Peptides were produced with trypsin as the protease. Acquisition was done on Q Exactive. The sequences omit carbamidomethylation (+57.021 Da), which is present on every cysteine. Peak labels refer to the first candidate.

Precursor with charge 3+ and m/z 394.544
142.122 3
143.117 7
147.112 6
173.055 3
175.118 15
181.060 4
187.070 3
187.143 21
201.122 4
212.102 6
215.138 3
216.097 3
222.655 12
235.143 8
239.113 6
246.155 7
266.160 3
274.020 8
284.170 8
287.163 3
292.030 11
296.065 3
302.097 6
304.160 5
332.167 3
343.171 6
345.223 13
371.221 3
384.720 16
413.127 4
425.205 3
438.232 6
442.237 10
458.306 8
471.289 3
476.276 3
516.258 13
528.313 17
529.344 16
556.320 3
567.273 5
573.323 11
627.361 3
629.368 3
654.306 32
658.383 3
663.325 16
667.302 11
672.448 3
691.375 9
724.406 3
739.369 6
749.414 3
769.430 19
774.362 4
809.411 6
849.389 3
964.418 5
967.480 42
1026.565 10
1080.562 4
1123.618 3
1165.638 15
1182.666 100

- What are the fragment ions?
  y8 = 967.480, a2 = 187.143, y1 = 175.118, y5 = 667.302, y6 = 809.411, y2 = 304.160, y9 = 1080.562, b7 = 749.414, b2 = 215.138

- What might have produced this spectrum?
  TISAK[+14.0157]YAEER, probable, 90%